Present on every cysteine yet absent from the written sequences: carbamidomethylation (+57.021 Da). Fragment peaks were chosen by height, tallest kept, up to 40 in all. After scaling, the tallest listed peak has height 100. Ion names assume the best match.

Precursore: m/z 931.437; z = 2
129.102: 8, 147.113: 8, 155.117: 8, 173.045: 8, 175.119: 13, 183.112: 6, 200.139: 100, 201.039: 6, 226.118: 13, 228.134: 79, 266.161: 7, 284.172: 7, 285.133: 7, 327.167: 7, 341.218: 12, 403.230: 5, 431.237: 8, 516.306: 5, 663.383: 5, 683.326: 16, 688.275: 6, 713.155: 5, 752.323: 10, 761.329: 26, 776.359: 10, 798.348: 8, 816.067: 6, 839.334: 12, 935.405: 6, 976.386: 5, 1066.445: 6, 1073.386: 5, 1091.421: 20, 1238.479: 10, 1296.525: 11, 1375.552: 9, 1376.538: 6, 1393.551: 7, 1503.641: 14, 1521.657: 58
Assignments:
147.113 y1
284.172 y2
431.237 y3
683.326 y5
798.348 y6
935.405 y7
1066.445 y8
1296.525 y10
1521.657 y12
761.329 y12²⁺
228.134 b2
341.218 b3
129.102 y1-H2O
266.161 y2-H2O
1503.641 y12-H2O
752.323 y12-H2O²⁺
200.139 a2
226.118 int. PQ
285.133 int. FH
327.167 int. PQT
Candidate peptides:
1. NIIPQTEMHDHDFHK (firm)
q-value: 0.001
Protein match: Acyl-CoA synthetase (PF3D7_1238800, Q8I535)
Residues: 260-274
Species: Plasmodium falciparum
Order taken from the database: N1-I2, P4-Q5, T6-E7, H11-D12

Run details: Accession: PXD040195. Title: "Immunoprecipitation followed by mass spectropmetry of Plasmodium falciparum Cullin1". Sample source (organism): Plasmodium falciparum 3D7. Conditions of this sample: material: parasite lysate (asexual erythrocytic stages); genotype: GFP-expressing control; treatment: GFP-Trap immunoprecipitation; time: asynchronous culture; medium: RPMI 1640-albumax with human erythrocytes; extract: GFP-Trap eluate, in-gel tryptic digest. The digest was prepared with trypsin. Spectra were acquired by HCD fragmentation; the instrument was Q Exactive HF.